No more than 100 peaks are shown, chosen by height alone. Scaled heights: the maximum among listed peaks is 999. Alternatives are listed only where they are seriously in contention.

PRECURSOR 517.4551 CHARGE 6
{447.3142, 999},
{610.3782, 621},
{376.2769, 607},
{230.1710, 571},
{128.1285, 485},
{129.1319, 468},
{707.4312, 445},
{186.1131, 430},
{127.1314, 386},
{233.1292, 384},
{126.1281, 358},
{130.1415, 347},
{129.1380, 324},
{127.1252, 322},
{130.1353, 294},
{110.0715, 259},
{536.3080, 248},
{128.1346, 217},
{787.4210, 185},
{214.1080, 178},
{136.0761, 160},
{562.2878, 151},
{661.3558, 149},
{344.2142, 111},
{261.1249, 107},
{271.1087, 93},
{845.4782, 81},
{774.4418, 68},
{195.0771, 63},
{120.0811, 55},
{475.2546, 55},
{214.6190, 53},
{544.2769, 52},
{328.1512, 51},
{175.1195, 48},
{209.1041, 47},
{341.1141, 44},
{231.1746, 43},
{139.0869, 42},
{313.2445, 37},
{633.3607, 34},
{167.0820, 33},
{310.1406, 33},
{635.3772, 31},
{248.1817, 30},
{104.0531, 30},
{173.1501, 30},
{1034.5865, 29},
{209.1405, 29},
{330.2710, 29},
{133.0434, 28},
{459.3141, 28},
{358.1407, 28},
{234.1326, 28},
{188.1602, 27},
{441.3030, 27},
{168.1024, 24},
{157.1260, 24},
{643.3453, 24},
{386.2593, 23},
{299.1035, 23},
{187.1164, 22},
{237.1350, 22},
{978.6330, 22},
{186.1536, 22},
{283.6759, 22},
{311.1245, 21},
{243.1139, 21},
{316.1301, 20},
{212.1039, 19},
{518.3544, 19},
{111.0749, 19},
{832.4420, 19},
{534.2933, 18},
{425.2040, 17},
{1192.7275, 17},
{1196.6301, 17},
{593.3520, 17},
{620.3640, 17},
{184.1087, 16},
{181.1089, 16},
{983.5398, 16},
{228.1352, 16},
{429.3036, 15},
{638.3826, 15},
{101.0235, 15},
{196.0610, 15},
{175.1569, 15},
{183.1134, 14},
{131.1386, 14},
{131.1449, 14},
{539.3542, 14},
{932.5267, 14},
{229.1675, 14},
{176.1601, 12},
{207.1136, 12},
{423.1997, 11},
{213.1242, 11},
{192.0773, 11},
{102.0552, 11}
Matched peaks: 376.2769 = y1 +K[TMT6plex] | 536.3080 = y2 +C[Carbamidomethyl] | 635.3772 = y3 +V | 633.3607 = y9 2+ | 344.2142 = b1 +[TMT6plex]-N | 475.2546 = b2 +M | 562.2878 = b3 +S | 661.3558 = b4 +V | 774.4418 = b5 +I | 845.4782 = b6 +A | 1196.6301 = b9 +HVD | 544.2769 = b3-H2O | 643.3453 = b4-H2O | 534.2933 = a3 | 423.1997 = AHVD internal | 104.0531 = immonium M | 110.0715 = immonium H | 133.0434 = immonium C(cam) | 230.1710 = whole tag | 126.1281 = tag reporter | 127.1252 = tag reporter | 127.1314 = tag reporter | 128.1285 = tag reporter | 128.1346 = tag reporter | 129.1319 = tag reporter | 129.1380 = tag reporter | 130.1353 = tag reporter | 130.1415 = tag reporter | 131.1386 = tag reporter | 131.1449 = tag reporter | 111.0749 = immonium H 13C | 231.1746 = whole tag 13C
Shortlist: {"[TMT6plex]-NMSVIAHVDHGK[TMT6plex]STLTDSLVC[Carbamidomethyl]K[TMT6plex]": "99%"}
Formula: C125[13C]12H230N33[15N]3O40S2 | Bonds covered: 11 of 21 | Protein: Elongation factor 2 (EEF2, P13639) | Position in protein: 21-42 | Organism: Homo sapiens | Neutral mass: 3098.687 Da

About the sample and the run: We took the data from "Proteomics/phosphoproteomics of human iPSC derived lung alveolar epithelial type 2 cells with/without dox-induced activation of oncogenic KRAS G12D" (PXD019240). Sample source (organism): Homo sapiens. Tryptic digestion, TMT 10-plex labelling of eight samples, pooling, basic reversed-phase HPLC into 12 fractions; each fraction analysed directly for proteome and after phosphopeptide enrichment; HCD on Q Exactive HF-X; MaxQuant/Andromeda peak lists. Conditions of this sample: strain: iPSC line with NKX2-1 GFP and SFTPC tdTomato reporters; material: iPSC-derived alveolar epithelial type 2 cells; genotype: doxycycline-inducible KRAS G12D in AAVS1; extract: whole proteome; tmt mix: doxycycline vs vehicle. The proteins were cleaved with trypsin. Spectra from Q Exactive HF-X. Fragment m/z values are singly charged equivalents where a charge could be assigned, and as recorded otherwise.